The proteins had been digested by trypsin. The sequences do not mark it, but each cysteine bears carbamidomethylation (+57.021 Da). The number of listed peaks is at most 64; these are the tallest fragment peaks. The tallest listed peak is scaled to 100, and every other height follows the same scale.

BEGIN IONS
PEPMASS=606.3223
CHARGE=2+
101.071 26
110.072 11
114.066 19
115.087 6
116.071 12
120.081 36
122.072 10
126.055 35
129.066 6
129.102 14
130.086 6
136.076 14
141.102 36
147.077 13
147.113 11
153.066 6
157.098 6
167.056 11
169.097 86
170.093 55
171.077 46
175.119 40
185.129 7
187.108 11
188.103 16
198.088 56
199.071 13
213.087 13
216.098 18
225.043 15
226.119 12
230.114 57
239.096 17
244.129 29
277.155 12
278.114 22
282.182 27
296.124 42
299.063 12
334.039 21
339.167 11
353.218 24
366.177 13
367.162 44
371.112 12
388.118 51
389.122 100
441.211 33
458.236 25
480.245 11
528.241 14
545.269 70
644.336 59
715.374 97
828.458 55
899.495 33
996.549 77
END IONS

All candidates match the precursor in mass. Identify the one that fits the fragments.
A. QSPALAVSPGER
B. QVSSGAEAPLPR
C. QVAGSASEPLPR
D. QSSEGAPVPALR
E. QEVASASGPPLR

A fits best. The number of matched b and y ions is 9 for A, 1 for B, 1 for C, 3 for D and 1 for E.

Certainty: high, 99%
Fragment assignments: 101.071 -> a1, 141.102 -> int(PA-CO), 169.097 -> int(PA), 175.119 -> y1, 185.129 -> int(AL), 187.108 -> int(VS), 188.103 -> a2, 198.088 -> b2-H2O, 199.071 -> b2-NH3, 216.098 -> b2, 282.182 -> int(PAL), 296.124 -> b3-NH3, 353.218 -> int(PALA), 366.177 -> b4-H2O, 367.162 -> b4-NH3, 441.211 -> y4-NH3, 458.236 -> y4, 480.245 -> b5-NH3, 528.241 -> y5-NH3, 545.269 -> y5, 644.336 -> y6, 715.374 -> y7, 828.458 -> y8, 899.495 -> y9, 996.549 -> y10